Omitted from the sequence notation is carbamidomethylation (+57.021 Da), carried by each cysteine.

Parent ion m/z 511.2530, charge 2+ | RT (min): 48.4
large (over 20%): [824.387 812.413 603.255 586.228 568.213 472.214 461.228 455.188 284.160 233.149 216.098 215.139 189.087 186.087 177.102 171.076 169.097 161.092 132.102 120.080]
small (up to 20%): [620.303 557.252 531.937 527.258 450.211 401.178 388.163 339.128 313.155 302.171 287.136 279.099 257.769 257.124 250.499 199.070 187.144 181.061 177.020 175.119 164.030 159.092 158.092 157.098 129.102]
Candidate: TNANAMVSTL [very strong, 99%]
PTMs: none
Elemental formula: C41H72N12O16S
Calculated mass: 1020.4910 Da
Precursor mass error: +0.4 ppm
Explained intensity: 57%
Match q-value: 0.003
Measured neutral mass: 1020.491 Da
Labelled peaks: y1 (132.102) | internal-NA-CO (158.092) | internal-ST-CO (161.092) | internal-ST-H2O (171.076) | internal-NA (186.087) | internal-ST (189.087) | b2-NH3 (199.070) | y2-H2O (215.139) | b2 (216.098) | y2 (233.149) | internal-ANA (257.124) | b3 (287.136) | y3-H2O (302.171) | internal-ANAM (388.163) | b4 (401.178) | b5-NH3 (455.188) | b5 (472.214) | b6-NH3 (586.228) | b6 (603.255)

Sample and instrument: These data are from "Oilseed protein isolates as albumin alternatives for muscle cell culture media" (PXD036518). Conditions of this sample: organism: Brassica napus; material: rapeseed protein isolate; extract: alkaline extraction, acid precipitation, soluble at pH 7.2, ultrafiltration 3 kDa. Digested with trypsin. The measurements used Orbitrap Exploris 480 as the mass spectrometer and HCD for fragmentation.